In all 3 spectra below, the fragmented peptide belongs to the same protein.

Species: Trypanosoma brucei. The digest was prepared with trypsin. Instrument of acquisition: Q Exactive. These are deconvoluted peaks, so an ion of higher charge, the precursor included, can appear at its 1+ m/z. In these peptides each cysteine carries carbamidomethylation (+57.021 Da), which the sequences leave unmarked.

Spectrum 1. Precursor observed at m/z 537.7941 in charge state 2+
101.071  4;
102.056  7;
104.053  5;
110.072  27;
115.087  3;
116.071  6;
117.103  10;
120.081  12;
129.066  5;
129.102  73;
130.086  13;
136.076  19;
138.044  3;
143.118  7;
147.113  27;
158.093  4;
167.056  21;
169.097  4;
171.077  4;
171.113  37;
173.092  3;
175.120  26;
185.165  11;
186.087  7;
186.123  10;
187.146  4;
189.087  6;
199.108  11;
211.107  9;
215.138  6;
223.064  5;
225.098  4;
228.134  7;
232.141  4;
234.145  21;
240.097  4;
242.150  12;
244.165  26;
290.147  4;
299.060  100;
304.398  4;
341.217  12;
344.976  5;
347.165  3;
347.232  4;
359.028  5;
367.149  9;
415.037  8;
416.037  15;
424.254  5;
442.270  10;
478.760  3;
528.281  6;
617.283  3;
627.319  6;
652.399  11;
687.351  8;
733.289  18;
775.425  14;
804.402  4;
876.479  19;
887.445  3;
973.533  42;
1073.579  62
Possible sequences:
- TPTNSNIISK: confident, 99%
Labelled peaks:
y1-H2O: 129.102
y9: 973.533
a2: 171.113
y1: 147.113
y2: 234.145
y8: 876.479
y7: 775.425
y1-NH3: 130.086
internal NII: 341.217
b2: 199.108
y3: 347.232
y9-NH3++: 478.760

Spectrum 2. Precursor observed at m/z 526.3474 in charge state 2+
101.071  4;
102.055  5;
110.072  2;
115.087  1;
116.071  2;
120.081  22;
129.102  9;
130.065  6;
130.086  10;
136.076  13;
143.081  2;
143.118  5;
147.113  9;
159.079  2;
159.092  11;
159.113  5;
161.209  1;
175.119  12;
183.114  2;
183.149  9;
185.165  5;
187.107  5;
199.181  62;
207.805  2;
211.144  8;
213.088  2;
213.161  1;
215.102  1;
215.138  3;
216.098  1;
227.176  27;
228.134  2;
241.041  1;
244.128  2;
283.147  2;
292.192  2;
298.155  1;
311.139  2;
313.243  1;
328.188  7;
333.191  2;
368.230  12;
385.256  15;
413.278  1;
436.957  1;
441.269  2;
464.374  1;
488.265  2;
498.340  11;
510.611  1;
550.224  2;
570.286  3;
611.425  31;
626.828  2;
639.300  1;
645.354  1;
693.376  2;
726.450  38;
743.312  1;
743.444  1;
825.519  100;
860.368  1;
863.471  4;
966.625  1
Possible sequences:
- IIVDIIPLR: confident, 99%
Labelled peaks:
y7: 825.519
a2: 199.181
y6: 726.450
y5: 611.425
b2: 227.176
y3: 385.256
y3-NH3: 368.230
y1: 175.119
y4: 498.340
internal IP-CO: 183.149
internal IP: 211.144
internal IVD: 328.188
internal VD-CO: 187.107
internal IV-CO: 185.165
b4: 441.269
internal VD: 215.102
internal IV: 213.161
a4: 413.278

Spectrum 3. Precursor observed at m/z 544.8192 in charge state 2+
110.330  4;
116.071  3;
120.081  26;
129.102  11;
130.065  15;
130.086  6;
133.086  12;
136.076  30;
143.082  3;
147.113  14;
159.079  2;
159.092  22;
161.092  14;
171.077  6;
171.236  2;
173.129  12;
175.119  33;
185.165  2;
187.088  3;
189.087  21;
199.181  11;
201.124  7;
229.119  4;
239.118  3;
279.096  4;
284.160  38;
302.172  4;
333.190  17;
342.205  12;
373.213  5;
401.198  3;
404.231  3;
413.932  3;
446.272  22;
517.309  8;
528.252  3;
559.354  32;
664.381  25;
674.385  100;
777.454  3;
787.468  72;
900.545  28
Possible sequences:
- TSLLDLLSAR: confident, 99%
Labelled peaks:
y6: 674.385
y7: 787.468
b3-H2O: 284.160
y1: 175.119
y5: 559.354
y8: 900.545
y4: 446.272
b2: 189.087
y3: 333.190
a2: 161.092
internal LLD: 342.205
internal SL-CO: 173.129
internal SL: 201.124
b2-H2O: 171.077
b3: 302.172
internal LD: 229.119

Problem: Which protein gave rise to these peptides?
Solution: ABC transporter, putative (Tb08.26A17.190, Q57XF1).

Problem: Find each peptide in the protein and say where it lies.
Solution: TPTNSNIISK (221-230), TSLLDLLSAR (577-586), IIVDIIPLR (976-984).

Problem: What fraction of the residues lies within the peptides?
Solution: Of the 1158 residues in the protein, the peptides cover 29, or 3%.